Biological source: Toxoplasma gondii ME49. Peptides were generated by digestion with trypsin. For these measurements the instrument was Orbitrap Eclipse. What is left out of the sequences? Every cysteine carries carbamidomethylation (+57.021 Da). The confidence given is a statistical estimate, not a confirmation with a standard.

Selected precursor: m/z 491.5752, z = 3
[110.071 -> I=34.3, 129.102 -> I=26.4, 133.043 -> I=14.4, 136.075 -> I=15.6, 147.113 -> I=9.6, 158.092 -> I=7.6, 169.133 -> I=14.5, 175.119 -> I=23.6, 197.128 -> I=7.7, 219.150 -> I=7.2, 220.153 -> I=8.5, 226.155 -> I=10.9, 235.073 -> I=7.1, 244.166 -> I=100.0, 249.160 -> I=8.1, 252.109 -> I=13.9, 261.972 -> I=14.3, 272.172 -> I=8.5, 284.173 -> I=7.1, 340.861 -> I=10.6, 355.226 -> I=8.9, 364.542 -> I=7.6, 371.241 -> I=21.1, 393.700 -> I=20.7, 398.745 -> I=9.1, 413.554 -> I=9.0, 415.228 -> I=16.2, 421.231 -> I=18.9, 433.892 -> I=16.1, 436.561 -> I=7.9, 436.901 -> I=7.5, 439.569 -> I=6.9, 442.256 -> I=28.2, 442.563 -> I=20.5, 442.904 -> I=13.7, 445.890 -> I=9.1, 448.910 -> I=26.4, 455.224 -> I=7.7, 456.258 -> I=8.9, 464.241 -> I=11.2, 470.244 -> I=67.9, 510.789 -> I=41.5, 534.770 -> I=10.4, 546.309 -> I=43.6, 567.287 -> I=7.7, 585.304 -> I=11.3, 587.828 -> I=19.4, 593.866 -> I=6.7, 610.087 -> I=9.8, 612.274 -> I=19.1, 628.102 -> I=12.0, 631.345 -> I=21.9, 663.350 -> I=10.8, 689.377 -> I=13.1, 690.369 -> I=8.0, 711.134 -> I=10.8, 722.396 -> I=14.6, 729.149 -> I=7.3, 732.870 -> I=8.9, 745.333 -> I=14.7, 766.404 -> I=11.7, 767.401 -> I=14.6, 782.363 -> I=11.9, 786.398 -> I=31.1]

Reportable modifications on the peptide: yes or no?
Yes, it has oxidation on M1 and oxidation on M3.

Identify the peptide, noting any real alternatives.
#1 M(+15.99)SM(+15.99)AHSSPALRPR (prob. 99%)

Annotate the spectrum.
175.119,y(1)
272.172,y(2)
355.226,y(6)^2
398.745,y(7)^2
442.256,y(8)^2
510.789,y(9)^2
546.309,y(10)^2
364.542,y(10)^3
413.554,y(11)^3
663.350,y(12)^2
442.563,y(12)^3
235.073,b(2)
158.092,y(1)-NH3
631.345,y(12)-CH4SO^2
470.244,precursor-CH4SO^3
110.071,imm H